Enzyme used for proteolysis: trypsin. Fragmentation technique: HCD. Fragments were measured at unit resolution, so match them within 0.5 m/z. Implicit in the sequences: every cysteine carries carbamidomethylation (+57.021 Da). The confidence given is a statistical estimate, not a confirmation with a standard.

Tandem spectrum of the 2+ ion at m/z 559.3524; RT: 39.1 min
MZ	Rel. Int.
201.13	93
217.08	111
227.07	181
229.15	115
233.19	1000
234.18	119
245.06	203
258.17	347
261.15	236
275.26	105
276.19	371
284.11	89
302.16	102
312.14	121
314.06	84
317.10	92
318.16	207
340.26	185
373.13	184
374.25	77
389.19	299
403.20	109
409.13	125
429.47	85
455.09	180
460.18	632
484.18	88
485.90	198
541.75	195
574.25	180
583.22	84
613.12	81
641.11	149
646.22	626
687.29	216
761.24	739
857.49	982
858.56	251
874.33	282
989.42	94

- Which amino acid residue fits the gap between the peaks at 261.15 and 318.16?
  The spacing of 57.01 matches glycine (G), whose residue mass is 57.02.

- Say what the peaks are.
  y2 275.26; y3 374.25; y5 574.25; y6 687.29; y8 857.49; y8++ 429.47; y9++ 485.90; b2 261.15; b3 318.16; y2-NH3 258.17; a2 233.19; a4 403.20; y8 13C 858.56

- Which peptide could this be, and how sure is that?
    FIGLIAEVKK (near certain)